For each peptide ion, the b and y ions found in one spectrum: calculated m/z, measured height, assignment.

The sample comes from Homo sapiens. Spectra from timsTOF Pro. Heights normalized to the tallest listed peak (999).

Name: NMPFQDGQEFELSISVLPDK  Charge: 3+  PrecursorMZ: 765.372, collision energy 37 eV
246.091  258 (b2+) | 262.140  288 (y2+) | 343.143  261 (b3+) | 359.193  819 (y3+) | 386.234  256 (y7++) | 429.750  440 (y8++) | 472.277  340 (y4+) | 486.292  199 (y9++) | 490.212  162 (b4+) | 550.814  280 (y10++) |
571.345  251 (y5+) | 618.270  280 (b5+) | 624.348  153 (y11++) | 658.377  704 (y6+) | 733.297  241 (b6+) | 771.461  411 (y7+) | 790.319  185 (b7+) | 858.493  999 (y8+) | 902.952  236 (y16++) | 918.377  167 (b8+) |
971.577  330 (y9+) | 1025.012  391 (y18++) | 1047.420  738 (b9+) | 1100.620  310 (y10+) | 1194.488  411 (b10+) | 1247.688  103 (y11+) | 1323.531  204 (b11+) | 1376.731  69 (y12+) | 1523.647  133 (b13+)

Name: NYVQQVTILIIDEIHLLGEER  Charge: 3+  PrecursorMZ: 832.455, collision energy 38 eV
278.114  564 (b2+) | 377.182  509 (b3+) | 490.226  435 (y4+) | 505.241  366 (b4+) | 603.310  307 (y5+) | 605.807  361 (y10++) | 633.299  420 (b5+) | 716.394  252 (y6+) | 718.891  564 (y12++) | 732.367  198 (b6+) |
775.433  485 (y13++) | 853.453  228 (y7+) | 882.499  638 (y15++) | 932.033  485 (y16++) | 966.537  317 (y8+) | 996.062  440 (y17++) | 1060.092  999 (y18++) | 1095.579  257 (y9+) | 1109.626  475 (y19++) | 1210.606  376 (y10+) |
1323.690  500 (y11+) | 1436.774  534 (y12+)

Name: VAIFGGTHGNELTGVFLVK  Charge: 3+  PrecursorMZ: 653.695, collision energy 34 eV
359.265  343 (y3+) | 506.334  447 (y4+) | 657.364  539 (y12++) | 662.424  527 (y6+) | 677.841  515 (b14++) | 707.888  686 (y13++) | 736.399  693 (y14++) | 763.471  331 (y7+) | 764.910  834 (y15++) | 838.444  386 (y16++) |
876.555  245 (y8+) | 894.986  999 (y17++) | 930.504  895 (y18++) | 1005.598  656 (y9+) | 1083.522  392 (b11+) | 1119.641  294 (y10+)

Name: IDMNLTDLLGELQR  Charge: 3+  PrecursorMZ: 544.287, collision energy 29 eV
416.262  351 (y3+) | 587.286  878 (b5+) | 602.326  999 (y5+) | 688.333  430 (b6+) | 715.410  291 (y6+) | 803.360  363 (b7+) | 828.494  339 (y7+) | 916.444  442 (b8+) | 943.521  412 (y8+) | 1029.529  424 (b9+) |
1044.568  315 (y9+)

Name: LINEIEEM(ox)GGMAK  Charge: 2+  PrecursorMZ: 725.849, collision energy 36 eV
463.233  680 (y5+) | 470.261  831 (b4+) | 610.269  705 (y6+) | 739.311  680 (y7+) | 868.354  781 (y8+) | 981.438  999 (y9+) | 1110.481  453 (y10+) | 1224.524  571 (y11+)

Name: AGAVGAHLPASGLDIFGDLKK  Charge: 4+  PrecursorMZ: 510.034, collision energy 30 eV
275.208  345 (y2+) | 354.208  315 (y6++) | 388.292  180 (y3+) | 410.750  254 (y7++) | 427.230  339 (b6+) | 468.263  232 (y8++) | 503.319  189 (y4+) | 560.340  675 (y5+) | 564.289  293 (b7+) | 596.832  336 (y11++) |
632.351  82 (y12++) | 677.373  452 (b8+) | 680.877  351 (y13++) | 707.409  999 (y6+) | 774.426  229 (b9+) | 820.493  257 (y7+) | 841.467  269 (y16++) | 845.463  165 (b10+) | 869.978  269 (y17++) | 919.512  95 (y18++) |
932.495  177 (b11+) | 935.520  278 (y8+) | 989.516  403 (b12+) | 1048.604  153 (y9+) | 1105.625  101 (y10+) | 1217.627  180 (b14+) | 1360.747  186 (y13+)

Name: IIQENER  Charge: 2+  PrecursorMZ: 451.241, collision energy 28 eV
304.162  755 (y2+) | 418.204  360 (y3+) | 547.247  290 (y4+) | 675.306  999 (y5+) | 788.390  294 (y6+)

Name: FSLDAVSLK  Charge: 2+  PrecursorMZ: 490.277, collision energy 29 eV
260.197  648 (y2+) | 347.229  715 (y3+) | 348.192  655 (b3+) | 446.297  490 (y4+) | 463.219  437 (b4+) | 517.334  503 (y5+) | 632.361  437 (y6+) | 745.445  999 (y7+) | 832.477  741 (y8+)

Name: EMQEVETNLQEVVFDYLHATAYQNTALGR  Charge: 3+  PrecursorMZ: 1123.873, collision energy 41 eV
389.149  518 (b3+) | 416.262  429 (y4+) | 517.309  466 (y5+) | 518.192  940 (b4+) | 617.260  614 (b5+) | 631.352  474 (y6+) | 708.373  866 (y13++) | 746.303  651 (b6+) | 789.905  918 (y14++) | 847.350  407 (b7+) |
847.418  999 (y15++) | 922.474  89 (y8+) | 961.393  880 (b8+) | 970.487  710 (y17++) | 993.511  444 (y9+) | 1020.021  969 (y18++) | 1084.542  340 (y19++) | 1094.559  340 (y10+) | 1148.572  651 (y20++) | 1205.114  770 (y21++) |
1262.135  511 (y22++) | 1312.659  414 (y23++) | 1377.180  873 (y24++) | 1426.714  584 (y25++) | 1491.236  992 (y26++)

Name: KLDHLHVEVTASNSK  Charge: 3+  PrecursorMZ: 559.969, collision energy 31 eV
348.188  449 (y3+) | 435.220  597 (y4+) | 494.272  597 (b4+) | 506.257  254 (y5+) | 536.275  660 (y10++) | 536.301  396 (b9++) | 586.825  349 (b10++) | 592.817  687 (y11++) | 607.305  745 (y6+) | 607.356  999 (b5+) |
622.343  317 (b11++) | 706.373  576 (y7+) | 718.860  402 (y13++) | 744.415  666 (b6+) | 766.397  280 (b14++) | 775.402  444 (y14++) | 835.416  317 (y8+) | 934.484  196 (y9+)

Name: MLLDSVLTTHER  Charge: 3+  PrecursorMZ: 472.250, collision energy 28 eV
441.220  311 (y3+) | 471.754  546 (y8++) | 529.267  280 (y9++) | 542.268  204 (y4+) | 560.275  271 (b5+) | 643.316  999 (y5+) | 756.400  204 (y6+) | 855.468  262 (y7+) | 942.500  275 (y8+) | 1057.527  289 (y9+)